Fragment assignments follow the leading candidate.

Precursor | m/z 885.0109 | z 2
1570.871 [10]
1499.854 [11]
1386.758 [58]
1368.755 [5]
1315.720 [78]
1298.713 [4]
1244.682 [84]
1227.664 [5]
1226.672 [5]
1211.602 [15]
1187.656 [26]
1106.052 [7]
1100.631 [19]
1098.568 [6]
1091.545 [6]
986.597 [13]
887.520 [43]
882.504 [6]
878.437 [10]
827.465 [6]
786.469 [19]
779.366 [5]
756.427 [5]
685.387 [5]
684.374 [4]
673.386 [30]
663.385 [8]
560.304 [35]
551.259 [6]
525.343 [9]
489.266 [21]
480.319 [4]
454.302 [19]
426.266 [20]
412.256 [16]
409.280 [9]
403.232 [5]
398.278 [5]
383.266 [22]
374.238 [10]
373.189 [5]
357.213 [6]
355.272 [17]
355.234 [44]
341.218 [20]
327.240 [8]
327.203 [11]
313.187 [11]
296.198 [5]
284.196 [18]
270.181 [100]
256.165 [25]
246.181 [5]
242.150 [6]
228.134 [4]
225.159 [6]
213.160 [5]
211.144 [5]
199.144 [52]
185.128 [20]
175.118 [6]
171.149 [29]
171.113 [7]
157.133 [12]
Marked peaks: 246.181 is y2, 374.238 is y3, 489.266 is y4, 560.304 is y5, 673.386 is y6, 786.469 is y7, 887.520 is y8, 1100.631 is y10, 1187.656 is y11, 1244.682 is y12, 1315.720 is y13, 1386.758 is y14, 1499.854 is y15, 1570.871 is y16, 199.144 is b2, 270.181 is b3, 383.266 is b4, 454.302 is b5, 525.343 is b6, 882.504 is b10, 357.213 is y3-NH3, 1226.672 is y12-H2O, 1227.664 is y12-NH3, 1368.755 is y14-H2O, 171.149 is a2, 355.272 is a4, 157.133 is int AL-CO, 171.113 is int VA, 185.128 is int AL, 228.134 is int QV, 256.165 is int ALA, 284.196 is int VAL, 313.187 is int LAAG, 327.203 is int ALAA, 355.234 is int VALA
Proposed peptides: {"VVALAAGSNVTLLADQVK": 0.99}
Monoisotopic mass: 1768.0094 Da; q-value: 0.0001; Order not fixed by the main ion series: N9-V10, V17-K18

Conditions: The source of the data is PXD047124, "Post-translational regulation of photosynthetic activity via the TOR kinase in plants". The sample material stems from Nicotiana benthamiana. Experimental condition: material: leaf; treatment: biotin labelling; time: 2 h; extract: streptavidin enrichment of biotinylated proteins. Protein cleavage by trypsin. For these measurements the instrument was Q Exactive and fragmentation was done by HCD.